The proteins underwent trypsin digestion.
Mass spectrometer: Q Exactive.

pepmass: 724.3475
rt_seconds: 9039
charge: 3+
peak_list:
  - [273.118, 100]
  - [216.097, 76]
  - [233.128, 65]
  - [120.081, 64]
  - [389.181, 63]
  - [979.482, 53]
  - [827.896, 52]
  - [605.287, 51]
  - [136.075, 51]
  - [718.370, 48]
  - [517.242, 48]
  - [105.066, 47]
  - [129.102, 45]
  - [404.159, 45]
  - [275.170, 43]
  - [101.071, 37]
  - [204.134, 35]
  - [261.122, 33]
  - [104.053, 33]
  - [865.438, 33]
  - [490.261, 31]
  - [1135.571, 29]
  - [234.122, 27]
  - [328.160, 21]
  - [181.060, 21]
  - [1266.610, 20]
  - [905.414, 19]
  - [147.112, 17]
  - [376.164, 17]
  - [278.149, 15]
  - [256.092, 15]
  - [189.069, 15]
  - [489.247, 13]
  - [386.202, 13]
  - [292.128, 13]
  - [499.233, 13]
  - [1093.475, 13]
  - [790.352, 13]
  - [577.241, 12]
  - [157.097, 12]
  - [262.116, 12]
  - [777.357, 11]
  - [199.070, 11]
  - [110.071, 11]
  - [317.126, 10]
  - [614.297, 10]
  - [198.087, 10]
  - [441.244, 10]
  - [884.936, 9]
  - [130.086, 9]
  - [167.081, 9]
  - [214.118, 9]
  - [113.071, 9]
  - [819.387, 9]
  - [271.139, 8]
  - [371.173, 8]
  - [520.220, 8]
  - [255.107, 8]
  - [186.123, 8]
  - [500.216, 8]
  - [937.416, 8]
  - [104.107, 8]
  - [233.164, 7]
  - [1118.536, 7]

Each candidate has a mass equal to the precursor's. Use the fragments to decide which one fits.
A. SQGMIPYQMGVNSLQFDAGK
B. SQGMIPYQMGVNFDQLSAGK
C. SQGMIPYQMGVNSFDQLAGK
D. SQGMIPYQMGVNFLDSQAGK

D, namely SQGMIPYQMGVNFLDSQAGK.

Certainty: 99%
Fragment ions:
101.07	imm Q
104.05	imm M
120.08	imm F
129.10	y1-H2O
130.09	y1-NH3
136.08	imm Y
147.11	y1
157.10	internal GV
186.12	y2-H2O
189.07	internal GM
198.09	b2-H2O
199.07	b2-NH3
204.13	y2
214.12	internal VN
216.10	b2
233.13	internal PY-CO
234.12	internal NF-CO
255.11	b3-H2O
256.09	b3-NH3
261.12	internal PY
262.12	internal NF
271.14	internal GVN
273.12	b3
275.17	y3
292.13	internal YQ
317.13	internal QGM
376.16	a4
386.20	y4-NH3
389.18	internal PYQ
404.16	b4
489.25	a5
490.26	y5
499.23	b5-H2O
500.22	b5-NH3
517.24	b5
520.22	internal PYQM
577.24	internal PYQMG
605.29	y6
614.30	b6
718.37	y7
777.36	b7
819.39	y15-NH3^2
827.90	y15^2
865.44	y8
905.41	b8
979.48	y9
1093.48	b10
1118.54	y11-NH3
1135.57	y11
1266.61	y12